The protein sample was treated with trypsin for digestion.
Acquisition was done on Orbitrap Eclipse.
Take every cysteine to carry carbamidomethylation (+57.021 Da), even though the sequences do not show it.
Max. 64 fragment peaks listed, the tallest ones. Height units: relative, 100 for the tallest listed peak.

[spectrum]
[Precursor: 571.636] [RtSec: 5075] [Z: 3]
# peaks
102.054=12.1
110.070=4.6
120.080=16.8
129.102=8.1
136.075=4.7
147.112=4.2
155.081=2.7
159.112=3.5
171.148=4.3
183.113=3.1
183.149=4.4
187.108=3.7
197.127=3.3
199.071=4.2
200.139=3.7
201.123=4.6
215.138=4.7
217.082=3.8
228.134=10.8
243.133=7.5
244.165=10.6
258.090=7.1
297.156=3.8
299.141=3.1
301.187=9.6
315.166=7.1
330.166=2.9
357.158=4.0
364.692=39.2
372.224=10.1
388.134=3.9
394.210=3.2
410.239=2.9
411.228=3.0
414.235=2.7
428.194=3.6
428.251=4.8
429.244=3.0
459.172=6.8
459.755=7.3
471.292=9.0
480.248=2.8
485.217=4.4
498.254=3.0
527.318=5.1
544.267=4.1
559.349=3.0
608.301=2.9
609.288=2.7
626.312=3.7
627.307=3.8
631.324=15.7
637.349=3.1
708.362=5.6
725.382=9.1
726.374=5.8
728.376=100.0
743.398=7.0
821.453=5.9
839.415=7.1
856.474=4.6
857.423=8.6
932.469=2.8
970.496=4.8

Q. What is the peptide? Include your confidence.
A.
#1 VSLNLSELEPCVAGPK 0.99

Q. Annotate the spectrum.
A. 102.054 [imm. E]; 129.102 [y1-H2O+]; 147.112 [y1+]; 155.081 [GP internal]; 159.112 [a2+]; 183.113 [SL-H2O internal]; 187.108 [b2+]; 199.071 [SE-H2O internal]; 200.139 [LN-CO internal]; 201.123 [SL internal]; 215.138 [EL-CO internal]; 217.082 [SE internal]; 228.134 [LN internal]; 243.133 [EL internal]; 244.165 [y2+]; 258.090 [PC internal]; 297.156 [SLN-H2O internal]; 301.187 [y3+]; 315.166 [SLN internal]; 330.166 [LSE internal]; 357.158 [PCV internal]; 364.692 [y7++]; 372.224 [y4+]; 414.235 [b4+]; 428.194 [PCVA internal]; 428.251 [SLNL internal]; 471.292 [y5+]; 485.217 [PCVAG internal]; 527.318 [b5+]; 631.324 [y6+]; 725.382 [b7-H2O+]; 728.376 [y7+]; 743.398 [b7+]; 839.415 [y8-H2O+]; 856.474 [b8+]; 857.423 [y8+]; 970.496 [y9+]

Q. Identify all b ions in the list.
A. b2, b4, b5, b7 and b8.

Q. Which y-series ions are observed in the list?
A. y1, y2, y3, y4, y5, y6, y7, y8 and y9.